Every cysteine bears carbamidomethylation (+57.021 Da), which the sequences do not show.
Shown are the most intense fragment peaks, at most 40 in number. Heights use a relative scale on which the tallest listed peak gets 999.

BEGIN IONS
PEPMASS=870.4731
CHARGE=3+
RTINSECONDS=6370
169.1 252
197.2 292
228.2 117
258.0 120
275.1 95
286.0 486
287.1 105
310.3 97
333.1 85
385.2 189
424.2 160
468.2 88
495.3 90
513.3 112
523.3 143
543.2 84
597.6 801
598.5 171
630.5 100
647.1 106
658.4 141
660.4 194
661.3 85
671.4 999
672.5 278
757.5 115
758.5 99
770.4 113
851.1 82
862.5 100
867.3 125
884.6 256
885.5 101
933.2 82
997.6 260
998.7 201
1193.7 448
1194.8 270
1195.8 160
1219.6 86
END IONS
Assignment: DGLVQFPTVM(+15.99)GGVVPVINVPGIEAGK
Confidence: 99%
PTMs: oxidation on M10; Chemical formula: C118H193N29O35S; Monoisotopic mass: 2608.3935 Da; Precursor mass error: +1.5 ppm; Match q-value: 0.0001; Protein: Phosphate-binding protein PstS (Mchl_5180, B7KV03); Residues: 89-114; Precursor neutral mass: 2608.397 Da; Residues whose order the peaks leave open: D1-G2, T8-V13, P15-V16, P20-E23, A24-K26
Annotated peaks:
| m/z | ion |
|---|---|
| 275.1 | y3 |
| 671.4 | y7 |
| 770.4 | y8 |
| 884.6 | y9 |
| 997.6 | y10 |
| 1193.7 | y12 |
| 597.6 | y12 2+ |
| 647.1 | y13 2+ |
| 1219.6 | y24 2+ |
| 286.0 | b3 |
| 385.2 | b4 |
| 513.3 | b5 |
| 660.4 | b6 |
| 757.5 | b7 |
| 495.3 | b5-H2O |
| 661.3 | b6 13C |
| 672.5 | y7 13C |
| 885.5 | y9 13C |
| 998.7 | y10 13C |
| 1194.8 | y12 13C |

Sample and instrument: Sample: Methylorubrum extorquens PA1. Conditions of this sample: strain: PA1; material: bacterial cells; setting: in planta (Arabidopsis thaliana phyllosphere). The enzyme used for digestion was trypsin. Instrument and fragmentation method: Orbitrap Fusion, HCD. Fragment m/z values are accurate only to about 0.5.